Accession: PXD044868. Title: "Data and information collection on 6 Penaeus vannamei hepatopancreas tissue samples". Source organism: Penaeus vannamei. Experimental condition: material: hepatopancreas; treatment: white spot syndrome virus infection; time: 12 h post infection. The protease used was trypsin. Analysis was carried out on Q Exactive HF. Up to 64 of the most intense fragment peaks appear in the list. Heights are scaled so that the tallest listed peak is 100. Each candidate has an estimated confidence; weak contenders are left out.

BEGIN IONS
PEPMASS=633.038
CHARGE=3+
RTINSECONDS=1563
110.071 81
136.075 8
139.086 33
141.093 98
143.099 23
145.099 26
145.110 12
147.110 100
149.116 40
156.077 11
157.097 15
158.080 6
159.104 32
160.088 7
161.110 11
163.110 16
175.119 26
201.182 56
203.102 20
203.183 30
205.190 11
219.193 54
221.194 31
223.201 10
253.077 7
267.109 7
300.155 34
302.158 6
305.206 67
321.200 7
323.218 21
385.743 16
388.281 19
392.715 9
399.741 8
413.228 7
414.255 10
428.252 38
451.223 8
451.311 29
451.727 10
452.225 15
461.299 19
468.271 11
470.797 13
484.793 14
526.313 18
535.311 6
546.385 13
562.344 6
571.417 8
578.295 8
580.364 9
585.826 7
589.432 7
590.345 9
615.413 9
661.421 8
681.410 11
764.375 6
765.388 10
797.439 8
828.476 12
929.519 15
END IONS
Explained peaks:
y1 +K[+304.2054] 451.311
y2 +E 580.364
y3 +T 681.410
y4 +F 828.476
y5 +T 929.519
b3 +VK[+304.2054]E 661.421
b4 2+ +H 399.741
b5 2+ +G 428.252
b6 2+ +L 484.793
b7 2+ +T 535.311
y2-H2O 562.344
b7-H2O 2+ 526.313
Imm-H 110.071
Call: VK[+304.2054]EHGLTFTEK[+304.2054] (confident, 99%)
Modified residues: an iTRAQ 8-plex tag on K2 and an iTRAQ 8-plex tag on K11
Share of listed intensity explained: 20%
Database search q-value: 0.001
Taxon: Penaeus vannamei
Measured neutral mass: 1896.092 Da
Order not shown by the fragments: V1-E3